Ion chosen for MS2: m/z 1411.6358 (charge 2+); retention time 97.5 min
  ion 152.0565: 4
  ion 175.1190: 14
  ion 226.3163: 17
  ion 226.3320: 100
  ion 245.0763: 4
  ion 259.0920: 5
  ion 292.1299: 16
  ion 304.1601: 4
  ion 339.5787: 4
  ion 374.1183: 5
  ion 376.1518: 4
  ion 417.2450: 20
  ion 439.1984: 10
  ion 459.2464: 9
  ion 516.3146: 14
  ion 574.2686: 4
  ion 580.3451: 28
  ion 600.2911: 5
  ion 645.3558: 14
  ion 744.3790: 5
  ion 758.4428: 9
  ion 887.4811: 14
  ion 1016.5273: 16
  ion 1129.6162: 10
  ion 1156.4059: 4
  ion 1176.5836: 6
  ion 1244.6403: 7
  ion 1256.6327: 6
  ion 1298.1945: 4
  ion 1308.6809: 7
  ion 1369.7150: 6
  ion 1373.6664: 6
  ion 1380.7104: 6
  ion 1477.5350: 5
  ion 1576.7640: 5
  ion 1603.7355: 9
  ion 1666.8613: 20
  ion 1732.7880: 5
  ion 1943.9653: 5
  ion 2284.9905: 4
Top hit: M(+15.99)C(+57.02)DPGMTAFEPEALGNLVEGLDFHR
Assignment confidence: 50%
Lower-ranked matches: MC(+57.02)DPGM(+15.99)TAFEPEALGNLVEGLDFHR (40%)
Too few site-determining ions to place the modification firmly.
From protein: Calcium/calmodulin-dependent protein kinase type II subunit alpha (Camk2a, P11275)
Position in protein: 372-396
Matched peaks (first sequence):
175.1190 y_1+
459.2464 y_3+
574.2686 y_4+
744.3790 y_6+
1156.4059 b_10+
1256.6327 y_11+
1369.7150 y_12+
1666.8613 y_15+

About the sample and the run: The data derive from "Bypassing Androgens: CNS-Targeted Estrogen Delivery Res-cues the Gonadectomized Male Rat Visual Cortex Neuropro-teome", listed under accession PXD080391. Organism of origin: Rattus norvegicus. The sample: strain: Brown Norway; material: visual cortex. Digestion protease: trypsin. Mass spectrometer: Orbitrap Exploris 480.